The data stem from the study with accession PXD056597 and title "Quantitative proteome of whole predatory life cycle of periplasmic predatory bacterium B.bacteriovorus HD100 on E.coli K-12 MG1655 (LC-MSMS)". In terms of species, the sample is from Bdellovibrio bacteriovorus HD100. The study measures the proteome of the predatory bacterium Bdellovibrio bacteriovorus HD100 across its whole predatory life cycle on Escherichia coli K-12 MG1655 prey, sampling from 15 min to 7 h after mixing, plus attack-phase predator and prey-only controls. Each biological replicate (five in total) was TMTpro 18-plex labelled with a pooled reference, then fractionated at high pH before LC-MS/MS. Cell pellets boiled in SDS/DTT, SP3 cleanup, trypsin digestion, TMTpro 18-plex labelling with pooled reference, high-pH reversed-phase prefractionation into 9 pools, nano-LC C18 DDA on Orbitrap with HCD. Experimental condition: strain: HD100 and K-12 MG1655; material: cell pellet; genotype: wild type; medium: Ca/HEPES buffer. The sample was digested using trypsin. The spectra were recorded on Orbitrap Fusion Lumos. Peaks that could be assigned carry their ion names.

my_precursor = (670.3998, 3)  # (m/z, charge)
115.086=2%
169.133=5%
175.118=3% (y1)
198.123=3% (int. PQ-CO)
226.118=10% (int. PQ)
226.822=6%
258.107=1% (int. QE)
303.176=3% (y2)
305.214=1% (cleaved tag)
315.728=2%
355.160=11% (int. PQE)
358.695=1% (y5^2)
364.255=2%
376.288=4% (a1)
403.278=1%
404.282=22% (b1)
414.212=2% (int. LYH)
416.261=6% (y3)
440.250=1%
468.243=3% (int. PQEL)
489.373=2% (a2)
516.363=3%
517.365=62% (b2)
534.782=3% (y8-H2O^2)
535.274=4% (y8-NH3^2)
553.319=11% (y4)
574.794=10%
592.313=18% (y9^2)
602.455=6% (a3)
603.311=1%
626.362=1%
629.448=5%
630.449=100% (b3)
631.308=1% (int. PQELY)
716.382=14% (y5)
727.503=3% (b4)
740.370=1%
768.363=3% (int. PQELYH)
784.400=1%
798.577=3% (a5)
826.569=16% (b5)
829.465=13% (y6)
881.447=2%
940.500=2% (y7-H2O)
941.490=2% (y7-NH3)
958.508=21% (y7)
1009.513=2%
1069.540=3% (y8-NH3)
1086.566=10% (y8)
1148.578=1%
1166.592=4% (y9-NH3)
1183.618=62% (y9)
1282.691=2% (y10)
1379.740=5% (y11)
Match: [TMTpro]-VLIPVPQELYHLQR (prob. 99%)
Mods: a TMTpro tag on the N-terminus
Calculated mass: 2008.1794 Da
Precursor mass error: -0.9 ppm
Bonds covered: 13 of 13
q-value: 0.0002
From protein: Hemolysin (yugS, Q6MQ43)
Residues: 93-106
Organism: Bdellovibrio bacteriovorus
Measured neutral mass: 2008.178 Da
Order taken from the database: none